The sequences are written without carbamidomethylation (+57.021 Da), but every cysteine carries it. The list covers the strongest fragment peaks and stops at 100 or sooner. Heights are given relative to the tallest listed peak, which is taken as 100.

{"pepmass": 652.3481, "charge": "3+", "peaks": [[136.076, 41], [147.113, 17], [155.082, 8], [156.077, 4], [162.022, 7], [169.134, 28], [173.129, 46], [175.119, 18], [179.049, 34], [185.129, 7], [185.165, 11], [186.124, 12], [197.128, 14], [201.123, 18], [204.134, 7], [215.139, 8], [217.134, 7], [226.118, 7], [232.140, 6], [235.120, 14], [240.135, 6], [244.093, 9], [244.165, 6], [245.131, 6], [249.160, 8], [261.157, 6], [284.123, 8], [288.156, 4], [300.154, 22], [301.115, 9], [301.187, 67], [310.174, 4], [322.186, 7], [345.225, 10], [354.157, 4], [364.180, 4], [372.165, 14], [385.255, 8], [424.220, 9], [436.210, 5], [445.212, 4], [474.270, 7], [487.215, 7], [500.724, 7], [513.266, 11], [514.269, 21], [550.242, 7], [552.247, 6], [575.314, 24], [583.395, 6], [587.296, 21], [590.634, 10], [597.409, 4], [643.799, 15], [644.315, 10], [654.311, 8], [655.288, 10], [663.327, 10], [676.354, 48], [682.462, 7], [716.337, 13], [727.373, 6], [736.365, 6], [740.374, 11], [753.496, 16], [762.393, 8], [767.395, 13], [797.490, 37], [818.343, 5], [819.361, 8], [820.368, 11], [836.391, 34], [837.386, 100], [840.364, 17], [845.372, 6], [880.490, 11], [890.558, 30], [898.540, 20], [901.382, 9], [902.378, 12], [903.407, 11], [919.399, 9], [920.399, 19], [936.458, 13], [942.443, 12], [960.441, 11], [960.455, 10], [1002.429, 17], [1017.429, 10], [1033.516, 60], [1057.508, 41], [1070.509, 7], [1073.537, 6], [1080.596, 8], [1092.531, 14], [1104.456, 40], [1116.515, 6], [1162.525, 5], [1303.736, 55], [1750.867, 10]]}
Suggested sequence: LRLTVVDTPGYGDGINHK
Assignment confidence: 90%
PTMs: none; Molecular formula: C86H139N25O27; Monoisotopic mass: 1954.0272 Da; Intensity explained: 14%; Cleavages seen: 8 of 17; Organism: Nematostella vectensis; Measured neutral mass: 1954.022 Da; Residues the ladder does not order: L1-T4, G10-Y11, G12-H17
Fragment annotation: 147.113 [y1+], 740.374 [y7+], 960.455 [y9+], 1057.508 [y10+], 736.365 [y14++], 583.395 [b5+], 682.462 [b6+], 797.490 [b7+], 898.540 [b8+], 942.443 [y9-H2O+], 136.076 [imm(Y)]

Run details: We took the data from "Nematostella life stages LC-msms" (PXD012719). The sample comes from Nematostella vectensis. The protease used was trypsin. The measurements were made on Q Exactive. Charge deconvolution was applied to those fragments whose charge was readable.